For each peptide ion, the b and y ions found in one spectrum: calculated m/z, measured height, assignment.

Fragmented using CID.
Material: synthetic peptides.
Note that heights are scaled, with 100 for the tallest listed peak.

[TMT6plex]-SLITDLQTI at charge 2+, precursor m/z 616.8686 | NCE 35
[233.150:36] [y2]
[361.208:14] [y3]
[474.292:9] [y4]
[543.370:41] [b3]
[589.319:9] [y5]
[644.418:9] [b4]
[690.367:14] [y6]
[759.445:18] [b5]
[872.529:36] [b6]
[1000.588:100] [b7]

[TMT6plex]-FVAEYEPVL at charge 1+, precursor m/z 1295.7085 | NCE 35
[377.239:3] [b1]
[476.307:8] [b2]
[547.344:9] [b3]
[676.387:31] [b4]
[839.450:33] [b5]
[968.493:100] [b6]
[1065.545:9] [b7]
[1164.614:22] [b8]

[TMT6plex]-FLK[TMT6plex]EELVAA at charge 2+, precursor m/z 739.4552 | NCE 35
[377.239:2] [b1]
[488.815:8] [b4 2+]
[490.323:1] [b2]
[553.337:41] [b5 2+]
[609.879:65] [b6 2+]
[659.413:100] [b7 2+]
[694.931:56] [b8 2+]
[988.588:2] [y7]
[1101.672:3] [y8]
[1105.666:2] [b5]
[1218.750:2] [b6]

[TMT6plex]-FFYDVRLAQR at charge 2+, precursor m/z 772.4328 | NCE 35
[371.738:2] [y6 2+]
[377.239:5] [b1]
[487.299:4] [y4]
[524.307:5] [b2]
[529.287:1] [b6 2+]
[584.317:1] [y9 2+]
[585.829:3] [b7 2+]
[621.348:2] [b8 2+]
[643.400:1] [y5]
[685.377:10] [b9 2+]
[687.370:10] [b3]
[742.468:100] [y6]
[802.397:86] [b4]
[857.495:2] [y7]
[901.466:2] [b5]
[1020.559:2] [y8]
[1057.567:3] [b6]
[1167.627:2] [y9]
[1241.688:1] [b8]
[1369.747:11] [b9]

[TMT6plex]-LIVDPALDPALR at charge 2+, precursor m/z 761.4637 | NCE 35
[343.254:6] [b1]
[456.338:100] [b2]
[555.407:6] [b3]
[670.434:83] [b4]
[852.494:68] [y8]
[951.608:3] [b7]
[967.521:4] [y9]
[1066.589:89] [y10]
[1179.673:5] [y11]
[1347.808:1] [b11]

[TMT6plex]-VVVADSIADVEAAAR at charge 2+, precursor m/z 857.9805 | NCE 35
[317.193:2] [y3]
[329.239:35] [b1]
[388.230:18] [y4]
[401.706:2] [y8 2+]
[428.307:45] [b2]
[458.248:2] [y9 2+]
[517.273:3] [y5]
[527.375:36] [b3]
[598.413:25] [b4]
[616.341:77] [y6]
[644.331:2] [y13 2+]
[713.440:93] [b5]
[731.368:16] [y7]
[800.472:23] [b6]
[802.405:23] [y8]
[913.556:12] [b7]
[915.489:10] [y9]
[984.593:18] [b8]
[1002.521:100] [y10]
[1099.620:63] [b9]
[1117.548:29] [y11]
[1188.585:49] [y12]
[1198.688:9] [b10]
[1287.654:44] [y13]
[1327.731:11] [b11]
[1386.722:49] [y14]
[1398.768:4] [b12]
[1469.805:4] [b13]
[1540.842:5] [b14]

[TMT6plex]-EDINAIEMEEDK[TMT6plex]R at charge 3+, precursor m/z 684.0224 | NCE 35
[266.692:100] [y2 2+]
[324.206:8] [y3 2+]
[359.213:7] [b1]
[388.727:6] [y4 2+]
[453.248:1] [y5 2+]
[474.240:36] [b2]
[518.768:39] [y6 2+]
[532.377:20] [y2]
[583.290:5] [y7 2+]
[587.324:9] [b3]
[639.832:3] [y8 2+]
[647.404:4] [y3]
[701.367:13] [b4]
[732.372:8] [y10 2+]
[772.404:24] [b5]
[776.446:3] [y4]
[788.914:56] [y11 2+]
[846.427:15] [y12 2+]
[885.488:12] [b6]
[905.489:3] [y5]
[938.474:33] [b12 2+]
[1014.531:20] [b7]
[1036.529:4] [y6]
[1145.571:3] [b8]
[1165.572:4] [y7]
[1274.614:7] [b9]
[1403.656:4] [b10]
[1518.683:31] [b11]

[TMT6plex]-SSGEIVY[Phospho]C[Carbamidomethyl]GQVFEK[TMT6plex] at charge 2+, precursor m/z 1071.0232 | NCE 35
[317.202:5] [b1]
[376.276:52] [y1]
[404.234:12] [b2]
[461.256:9] [b3]
[505.318:32] [y2]
[548.787:3] [y7 2+]
[590.298:100] [b4]
[652.387:75] [y3]
[670.301:4] [y8 2+]
[703.382:83] [b5]
[719.836:2] [y9 2+]
[751.455:43] [y4]
[776.378:2] [y10 2+]
[802.451:78] [b6]
[840.899:4] [y11 2+]
[869.410:5] [y12 2+]
[879.514:15] [y5]
[936.535:44] [y6]
[1045.480:47] [b7]
[1096.566:58] [y7]
[1205.511:19] [b8]
[1262.533:13] [b9]
[1339.595:63] [y8]
[1390.591:28] [b10]
[1438.664:62] [y9]
[1489.660:39] [b11]
[1551.748:38] [y10]
[1636.728:19] [b12]
[1680.791:3] [y11]
[1737.812:17] [y12]
[1765.771:36] [b13]
[1824.844:11] [y13]

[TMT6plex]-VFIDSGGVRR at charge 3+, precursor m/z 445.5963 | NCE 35
[166.114:2] [y2 2+]
[175.119:40] [y1]
[215.648:2] [y3 2+]
[244.159:5] [y4 2+]
[272.669:15] [y5 2+]
[316.185:39] [y6 2+]
[329.239:2] [b1]
[331.220:7] [y2]
[373.699:5] [y7 2+]
[430.288:29] [y3]
[476.307:3] [b2]
[487.310:10] [y4]
[503.775:10] [y9 2+]
[544.331:28] [y5]
[580.835:49] [b9 2+]
[589.391:100] [b3]
[631.363:24] [y6]
[704.418:30] [b4]
[791.450:6] [b5]
[905.493:3] [b7]
[1004.561:3] [b8]
[1006.543:1] [y9]

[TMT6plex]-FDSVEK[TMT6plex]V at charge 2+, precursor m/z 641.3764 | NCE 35
[377.239:13] [b1]
[475.344:32] [y2]
[492.266:97] [b2]
[579.298:15] [b3]
[582.837:46] [b6 2+]
[604.387:21] [y3]
[678.366:14] [b4]
[703.455:12] [y4]
[790.487:100] [y5]
[807.409:34] [b5]
[905.514:32] [y6]

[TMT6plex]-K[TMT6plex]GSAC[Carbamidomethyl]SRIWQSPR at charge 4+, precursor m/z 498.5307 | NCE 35
[175.119:13] [y1]
[272.172:13] [y2]
[294.218:9] [b1 2+]
[359.204:17] [y3]
[366.244:9] [b3 2+]
[393.716:13] [y6 2+]
[401.763:13] [b4 2+]
[402.566:78] [b7 3+]
[440.260:9] [b8 3+]
[449.891:4] [y11 3+]
[468.898:17] [y12 3+]
[471.767:9] [y7 2+]
[481.778:43] [b5 2+]
[487.262:87] [y4]
[502.287:4] [b9 3+]
[515.283:4] [y8 2+]
[525.294:26] [b6 2+]
[544.973:48] [b10 3+]
[573.984:100] [b11 3+]
[587.428:4] [b1]
[595.298:87] [y9 2+]
[603.345:9] [b7 2+]
[606.335:83] [b12 3+]
[630.817:22] [y10 2+]
[659.887:9] [b8 2+]
[673.342:39] [y5]
[674.333:22] [y11 2+]
[702.844:35] [y12 2+]
[752.927:9] [b9 2+]
[786.426:26] [y6]
[816.956:9] [b10 2+]

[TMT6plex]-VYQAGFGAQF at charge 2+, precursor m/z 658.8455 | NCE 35
[294.145:23] [y2]
[329.239:9] [b1]
[365.182:4] [y3]
[422.203:20] [y4]
[492.302:9] [b2]
[569.272:11] [y5]
[620.361:25] [b3]
[626.293:27] [y6]
[691.398:32] [b4]
[697.330:12] [y7]
[748.419:25] [b5]
[825.389:7] [y8]
[895.488:100] [b6]
[952.509:21] [b7]
[988.452:5] [y9]
[1023.546:64] [b8]
[1151.605:2] [b9]

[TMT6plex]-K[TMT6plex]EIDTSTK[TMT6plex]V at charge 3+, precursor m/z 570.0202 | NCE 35
[294.218:2] [b1 2+]
[358.739:23] [b2 2+]
[415.281:9] [b3 2+]
[472.794:100] [b4 2+]
[475.344:4] [y2]
[523.318:6] [b5 2+]
[561.316:3] [y8 2+]
[576.392:4] [y3]
[617.358:2] [b7 2+]
[663.424:5] [y4]
[716.471:2] [b2]
[764.472:29] [y5]
[879.498:6] [y6]
[944.582:3] [b4]
[992.583:3] [y7]
[1121.625:1] [y8]